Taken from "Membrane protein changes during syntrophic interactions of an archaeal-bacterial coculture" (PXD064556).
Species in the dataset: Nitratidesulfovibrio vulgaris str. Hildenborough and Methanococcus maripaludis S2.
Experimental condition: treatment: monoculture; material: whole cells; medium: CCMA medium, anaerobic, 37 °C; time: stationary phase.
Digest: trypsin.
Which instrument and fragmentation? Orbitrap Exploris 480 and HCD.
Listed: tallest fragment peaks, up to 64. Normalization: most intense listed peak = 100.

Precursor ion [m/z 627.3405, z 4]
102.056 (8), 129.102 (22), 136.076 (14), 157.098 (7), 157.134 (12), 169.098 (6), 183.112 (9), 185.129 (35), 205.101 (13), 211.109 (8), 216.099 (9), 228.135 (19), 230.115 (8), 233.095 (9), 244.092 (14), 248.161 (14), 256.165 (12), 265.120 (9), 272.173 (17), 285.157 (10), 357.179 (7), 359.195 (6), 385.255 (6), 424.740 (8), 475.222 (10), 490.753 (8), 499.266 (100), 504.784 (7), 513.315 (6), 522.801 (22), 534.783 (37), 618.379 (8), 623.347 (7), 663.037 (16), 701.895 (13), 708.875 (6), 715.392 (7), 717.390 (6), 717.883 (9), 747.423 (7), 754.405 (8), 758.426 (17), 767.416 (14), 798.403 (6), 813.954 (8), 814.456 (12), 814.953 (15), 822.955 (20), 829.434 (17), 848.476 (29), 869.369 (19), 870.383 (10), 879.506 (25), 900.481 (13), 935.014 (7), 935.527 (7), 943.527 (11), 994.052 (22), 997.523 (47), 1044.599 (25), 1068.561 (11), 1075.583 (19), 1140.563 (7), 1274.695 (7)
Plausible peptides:
  INEYTQIELKTEPVTELKETK [99%]
PTMs: none
Chemical formula: C111H184N26O39
Calculated mass: 2505.3214 Da
Precursor mass error: +4.6 ppm
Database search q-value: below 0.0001
Protein: CDC48 cell division cycle protein family member (MMP0176, Q6M0U2)
Neutral mass: 2505.333 Da
Identified fragments: y2 +TK 248.161; y5 +LKE 618.379; y6 +E 747.423; y7 +T 848.476; y7++ 424.740; y9 +PV 1044.599; y9++ 522.801; y11 +TE 1274.695; y12++ +K 701.895; y13++ +L 758.426; y14++ +E 822.955; y15++ +I 879.506; y16++ +Q 943.527; y17++ +T 994.052; y17+++ 663.037; y18++ +Y 1075.583; y18+++ 717.390; b2 +IN 228.135; b3 +E 357.179; y1-H2O 129.102; y3-H2O 359.195; y14-H2O++ 813.954; y14-NH3++ 814.456; y16-NH3++ 935.014; b2-NH3 211.109; Imm-E 102.056; Imm-Y 136.076; y14-NH3++ iso1 814.953